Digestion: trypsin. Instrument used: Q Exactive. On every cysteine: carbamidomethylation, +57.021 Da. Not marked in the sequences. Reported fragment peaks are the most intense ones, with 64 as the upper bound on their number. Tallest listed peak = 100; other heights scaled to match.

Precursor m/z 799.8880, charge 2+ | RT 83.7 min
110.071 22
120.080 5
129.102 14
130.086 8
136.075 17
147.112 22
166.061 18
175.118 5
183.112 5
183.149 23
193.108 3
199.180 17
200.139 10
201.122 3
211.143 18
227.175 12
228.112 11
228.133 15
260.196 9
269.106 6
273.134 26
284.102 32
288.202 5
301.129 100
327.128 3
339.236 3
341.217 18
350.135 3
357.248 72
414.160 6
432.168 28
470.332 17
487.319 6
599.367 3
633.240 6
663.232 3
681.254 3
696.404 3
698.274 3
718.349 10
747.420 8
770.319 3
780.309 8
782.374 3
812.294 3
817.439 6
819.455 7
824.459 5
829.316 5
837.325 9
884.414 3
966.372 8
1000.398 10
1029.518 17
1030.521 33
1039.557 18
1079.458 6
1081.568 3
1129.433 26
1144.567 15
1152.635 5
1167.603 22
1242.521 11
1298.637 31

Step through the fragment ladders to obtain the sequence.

Precursor m/z = 799.8880, charge = 2+, neutral mass = 1597.761 Da.

y ladder (C-terminus first), start = water + proton (19.018):
y1 147.112: +128.094 = K
y2 260.196: +113.084 = L/I
y3 357.248: +97.052 = P
y4 470.332: +113.084 = L/I
y5 599.367: +129.035 = E
y7 819.455: +220.088 = perhaps G + Y (order unknown)
y? 1167.603: +348.148 = an unassigned stretch
y? 1298.637: +131.034 = M
From the final y ion to the full peptide (MH+): 300.13 = perhaps H + Y, or N + W (order unknown)

Start at 1.007 (a proton) and follow the b series from the N-terminus:
b2 301.129: +300.122 = perhaps H + Y, or N + W (order unknown)
b3 432.168: +131.039 = M
b5 633.240: +201.072 = perhaps N + S (order unknown)
b6 780.309: +147.069 = F
b7 837.325: +57.016 = G
b8 1000.398: +163.073 = Y
b9 1129.433: +129.035 = E
b10 1242.521: +113.088 = L/I
From the end of the b ladder to the whole peptide (MH+, less water): 338.24 = an unassigned stretch

Together the steps give (300.122 Da)M(201.072 Da)FGYELPLK, with each open stretch written as its mass. L = Leu or Ile.

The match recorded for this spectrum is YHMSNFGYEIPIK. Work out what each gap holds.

Gap 300.122 -> YH (300.122)
Gap 201.072 -> SN (201.075)
Calculated mass 1597.760 Da; observed 1597.761 Da.

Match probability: 99%
Fragment ions: H immonium = 110.071; F immonium = 120.080; y1-H2O = 129.102; y1-NH3 = 130.086; Y immonium = 136.075; y1 = 147.112; internal-IP-CO = 183.149; internal-IP = 211.143; y2 = 260.196; internal-HM = 269.106; a2 = 273.134; b2 = 301.129; y3-H2O = 339.236; internal-GYE = 350.135; y3 = 357.248; b3-H2O = 414.160; b3 = 432.168; y4 = 470.332; y5 = 599.367; b5 = 633.240; y12 2+ = 718.349; b6 = 780.309; y7 = 819.455; b7 = 837.325; b8 = 1000.398; b9 = 1129.433; y10 = 1167.603; b10 = 1242.521; y11 = 1298.637
Likely also present: LINLNPDNSEVQIK (2+), giving b2 = 227.175; b3 = 341.217; y4 = 487.319; y7 = 817.439; y9 = 1029.518